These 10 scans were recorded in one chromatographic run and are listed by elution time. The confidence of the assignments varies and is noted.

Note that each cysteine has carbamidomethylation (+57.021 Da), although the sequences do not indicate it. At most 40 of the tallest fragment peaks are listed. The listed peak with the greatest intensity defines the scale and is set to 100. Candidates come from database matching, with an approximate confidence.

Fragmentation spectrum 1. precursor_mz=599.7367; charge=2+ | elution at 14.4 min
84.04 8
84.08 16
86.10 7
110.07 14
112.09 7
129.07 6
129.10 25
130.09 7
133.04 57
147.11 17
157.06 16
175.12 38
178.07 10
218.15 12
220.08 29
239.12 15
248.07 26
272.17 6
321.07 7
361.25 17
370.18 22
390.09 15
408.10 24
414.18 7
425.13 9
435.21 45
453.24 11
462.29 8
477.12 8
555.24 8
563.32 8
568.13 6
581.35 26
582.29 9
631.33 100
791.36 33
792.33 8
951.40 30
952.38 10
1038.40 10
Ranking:
1. CSCCPVGCAK: very high
Measured neutral mass: 1197.459 Da
What each peak is:
  84.08 imm K-NH3
  129.10 y(1)-H2O
  130.09 y(1)-NH3
  133.04 a(1)
  147.11 y(1)
  218.15 y(2)
  220.08 a(2)
  248.07 b(2)
  390.09 b(3)-H2O
  408.10 b(3)
  435.21 y(4)
  631.33 y(6)
  791.36 y(7)
  951.40 y(8)

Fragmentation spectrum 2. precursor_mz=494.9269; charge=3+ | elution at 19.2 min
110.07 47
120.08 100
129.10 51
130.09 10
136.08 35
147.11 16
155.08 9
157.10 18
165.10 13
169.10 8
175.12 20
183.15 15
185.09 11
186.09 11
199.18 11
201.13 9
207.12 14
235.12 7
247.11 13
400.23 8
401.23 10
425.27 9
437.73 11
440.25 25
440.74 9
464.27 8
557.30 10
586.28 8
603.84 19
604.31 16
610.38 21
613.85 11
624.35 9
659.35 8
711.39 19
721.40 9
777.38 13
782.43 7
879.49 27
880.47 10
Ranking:
1. SPGQSFPASQAHLR: very high
Measured neutral mass: 1481.759 Da
What each peak is:
  110.07 imm H
  120.08 imm F
  155.08 internal PG
  157.10 a(2)
  169.10 internal PA
  175.12 y(1)
  185.09 b(2)
  186.09 internal GQ
  425.27 y(3)
  557.30 y(10)(2+)
  711.39 y(6)
  782.43 y(7)
  879.49 y(8)

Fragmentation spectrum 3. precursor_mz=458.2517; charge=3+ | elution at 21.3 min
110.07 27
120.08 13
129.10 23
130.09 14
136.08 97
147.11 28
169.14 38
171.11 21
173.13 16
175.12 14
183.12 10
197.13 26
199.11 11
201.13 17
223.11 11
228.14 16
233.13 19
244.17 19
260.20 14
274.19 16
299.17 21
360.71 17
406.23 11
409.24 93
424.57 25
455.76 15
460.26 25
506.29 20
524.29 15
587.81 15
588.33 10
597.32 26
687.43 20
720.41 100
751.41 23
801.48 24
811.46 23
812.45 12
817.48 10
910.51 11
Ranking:
1. TPYTVTLHGEVR: very high
Measured neutral mass: 1371.733 Da
What each peak is:
  110.07 imm H
  136.08 imm Y
  171.11 a(2)
  175.12 y(1)
  199.11 b(2)
  274.19 y(2)
  299.17 y(5)(2+)
  406.23 y(7)(2+)
  424.57 y(11)(3+)
  455.76 y(8)(2+)
  460.26 y(4)
  506.29 y(9)(2+)
  587.81 y(10)(2+)
  597.32 y(5)
  811.46 y(7)
  910.51 y(8)

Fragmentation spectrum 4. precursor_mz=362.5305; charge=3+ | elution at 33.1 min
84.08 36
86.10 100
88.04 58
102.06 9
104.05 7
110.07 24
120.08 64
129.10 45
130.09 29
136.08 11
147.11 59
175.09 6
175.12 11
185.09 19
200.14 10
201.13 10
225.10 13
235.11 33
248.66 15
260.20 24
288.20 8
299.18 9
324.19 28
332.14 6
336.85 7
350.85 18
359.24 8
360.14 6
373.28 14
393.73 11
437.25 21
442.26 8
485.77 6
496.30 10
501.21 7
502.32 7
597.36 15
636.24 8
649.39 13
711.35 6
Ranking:
1. DPSHFELLK: very high
Measured neutral mass: 1084.570 Da
What each peak is:
  84.08 imm K-NH3
  86.10 imm L/I
  88.04 a(1)
  102.06 imm E
  110.07 imm H
  120.08 imm F
  129.10 y(1)-H2O
  130.09 y(1)-NH3
  147.11 y(1)
  185.09 a(2)
  225.10 internal SH
  260.20 y(2)
  324.19 y(8)(3+)
  373.28 y(3)
  393.73 y(6)(2+)
  437.25 y(7)(2+)
  485.77 y(8)(2+)
  501.21 internal SHFE
  502.32 y(4)
  649.39 y(5)
  711.35 internal PSHFEL

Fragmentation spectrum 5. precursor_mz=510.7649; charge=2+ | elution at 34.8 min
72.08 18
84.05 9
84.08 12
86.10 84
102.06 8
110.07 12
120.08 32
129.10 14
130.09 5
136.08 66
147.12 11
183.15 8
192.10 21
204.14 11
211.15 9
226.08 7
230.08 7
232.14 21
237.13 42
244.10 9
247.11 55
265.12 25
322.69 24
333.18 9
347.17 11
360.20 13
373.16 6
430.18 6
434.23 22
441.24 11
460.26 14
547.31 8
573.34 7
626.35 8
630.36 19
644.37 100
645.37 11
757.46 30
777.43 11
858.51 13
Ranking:
1. ENFGLIDGR: very high
Measured neutral mass: 1019.515 Da
What each peak is:
  84.05 imm E-H2O
  86.10 imm L/I
  102.06 a(1)
  120.08 imm F
  226.08 b(2)-H2O
  232.14 y(2)
  244.10 b(2)
  347.17 y(3)
  373.16 b(3)-H2O
  430.18 b(4)-H2O
  460.26 y(4)
  573.34 y(5)
  630.36 y(6)
  777.43 y(7)

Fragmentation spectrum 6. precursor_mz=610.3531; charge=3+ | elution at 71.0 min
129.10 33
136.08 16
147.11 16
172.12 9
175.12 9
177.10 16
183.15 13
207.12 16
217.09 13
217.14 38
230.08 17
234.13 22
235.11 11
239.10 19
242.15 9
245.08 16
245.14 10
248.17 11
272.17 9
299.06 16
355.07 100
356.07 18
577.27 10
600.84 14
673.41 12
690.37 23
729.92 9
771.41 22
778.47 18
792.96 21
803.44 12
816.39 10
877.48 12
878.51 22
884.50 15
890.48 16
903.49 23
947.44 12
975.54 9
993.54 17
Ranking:
1. MIVNNLLKPISVEGSSK: very low
Measured neutral mass: 1828.037 Da
What each peak is:
  129.10 y(1)-H2O
  147.11 y(1)
  217.14 a(2)
  245.14 b(2)
  792.96 y(15)(2+)
  903.49 y(9)

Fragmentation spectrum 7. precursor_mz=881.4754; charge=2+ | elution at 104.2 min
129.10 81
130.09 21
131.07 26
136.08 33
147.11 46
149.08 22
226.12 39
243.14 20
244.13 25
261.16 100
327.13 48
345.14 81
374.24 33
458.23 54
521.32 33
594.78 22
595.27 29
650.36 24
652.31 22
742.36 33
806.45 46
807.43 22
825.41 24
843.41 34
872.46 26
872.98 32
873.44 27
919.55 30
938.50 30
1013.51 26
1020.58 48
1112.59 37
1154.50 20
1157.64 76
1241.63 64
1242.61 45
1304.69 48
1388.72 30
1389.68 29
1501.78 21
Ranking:
1. DTQLFHTIGVEFLNK: very high
Measured neutral mass: 1760.936 Da
What each peak is:
  129.10 y(1)-H2O
  130.09 y(1)-NH3
  244.13 y(2)-NH3
  261.16 y(2)
  327.13 b(3)-H2O
  345.14 b(3)
  374.24 y(3)
  458.23 b(4)
  521.32 y(4)
  650.36 y(5)
  742.36 b(6)
  806.45 y(7)
  825.41 b(7)-H2O
  843.41 b(7)
  872.46 p-H2O(2+)
  919.55 y(8)
  1013.51 b(9)
  1020.58 y(9)
  1112.59 b(10)
  1157.64 y(10)
  1241.63 b(11)
  1304.69 y(11)
  1388.72 b(12)
  1501.78 b(13)

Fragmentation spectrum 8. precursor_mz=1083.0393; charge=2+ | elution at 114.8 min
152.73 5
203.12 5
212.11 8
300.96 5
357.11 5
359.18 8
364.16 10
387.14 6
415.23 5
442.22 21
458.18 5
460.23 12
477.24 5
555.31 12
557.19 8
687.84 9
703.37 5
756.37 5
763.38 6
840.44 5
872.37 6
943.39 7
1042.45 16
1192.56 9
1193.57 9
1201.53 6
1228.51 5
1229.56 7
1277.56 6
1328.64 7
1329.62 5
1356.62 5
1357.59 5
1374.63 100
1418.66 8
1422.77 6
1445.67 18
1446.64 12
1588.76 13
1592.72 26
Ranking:
1. MVQTIFAPPNTSDMEAVWK: high
Measured neutral mass: 2164.064 Da
What each peak is:
  203.12 a(2)
  359.18 b(3)
  415.23 y(3)-NH3
  442.22 b(4)-H2O
  460.23 b(4)
  555.31 b(5)-H2O
  763.38 y(6)
  1277.56 y(11)
  1356.62 y(12)-H2O
  1357.59 y(12)-NH3
  1374.63 y(12)
  1445.67 y(13)
  1592.72 y(14)

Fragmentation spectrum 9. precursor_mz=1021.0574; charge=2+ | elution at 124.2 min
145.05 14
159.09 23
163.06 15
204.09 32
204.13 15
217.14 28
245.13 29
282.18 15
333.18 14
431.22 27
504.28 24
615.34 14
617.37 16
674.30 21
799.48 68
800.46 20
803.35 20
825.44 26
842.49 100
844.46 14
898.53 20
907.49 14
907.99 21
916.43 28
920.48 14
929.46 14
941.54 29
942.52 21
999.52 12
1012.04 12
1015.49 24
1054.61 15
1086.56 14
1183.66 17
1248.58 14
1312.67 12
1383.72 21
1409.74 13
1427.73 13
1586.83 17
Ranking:
1. ALPFWNEEIVPQIK[Carbamyl]EGK: high
Measured neutral mass: 2040.100 Da
What each peak is:
  159.09 imm W
  204.13 y(2)
  282.18 b(3)
  333.18 y(3)
  504.28 y(4)
  615.34 b(5)
  617.37 y(5)
  825.44 y(7)-NH3
  842.49 y(7)
  920.48 y(15)-NH3(2+)
  941.54 y(8)
  1012.04 p-H2O(2+)
  1054.61 y(9)
  1183.66 y(10)
  1409.74 y(12)-NH3

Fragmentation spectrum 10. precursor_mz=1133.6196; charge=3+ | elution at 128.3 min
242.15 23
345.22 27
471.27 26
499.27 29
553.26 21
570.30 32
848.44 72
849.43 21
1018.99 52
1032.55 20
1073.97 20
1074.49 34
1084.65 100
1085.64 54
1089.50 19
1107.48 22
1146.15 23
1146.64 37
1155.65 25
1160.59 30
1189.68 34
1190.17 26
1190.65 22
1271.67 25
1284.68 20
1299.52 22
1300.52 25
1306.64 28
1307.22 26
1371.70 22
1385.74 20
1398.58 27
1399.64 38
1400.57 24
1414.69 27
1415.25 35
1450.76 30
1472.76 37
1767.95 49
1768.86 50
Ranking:
1. LAGAWASEAYSPQ[Deamidated]GLKPVVSTEAPPIIFATPTK: moderate
Measured neutral mass: 3397.837 Da
What each peak is:
  242.15 b(3)
  345.22 y(3)
  471.27 a(5)
  499.27 b(5)
  570.30 b(6)
  1084.65 y(10)
  1089.50 b(11)-H2O
  1146.64 y(22)(2+)
  1190.17 y(23)(2+)
  1271.67 y(24)(2+)
  1307.22 y(25)(2+)
  1385.74 y(13)
  1415.25 y(27)(2+)
  1450.76 y(28)(2+)

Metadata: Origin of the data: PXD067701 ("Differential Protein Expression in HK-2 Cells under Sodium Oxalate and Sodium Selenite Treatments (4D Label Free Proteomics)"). Material from Homo sapiens was analysed. The sample: strain: HK-2; material: cells; treatment: sodium oxalate. Proteolysis: trypsin. Note that the data were acquired on Q Exactive with HCD fragmentation.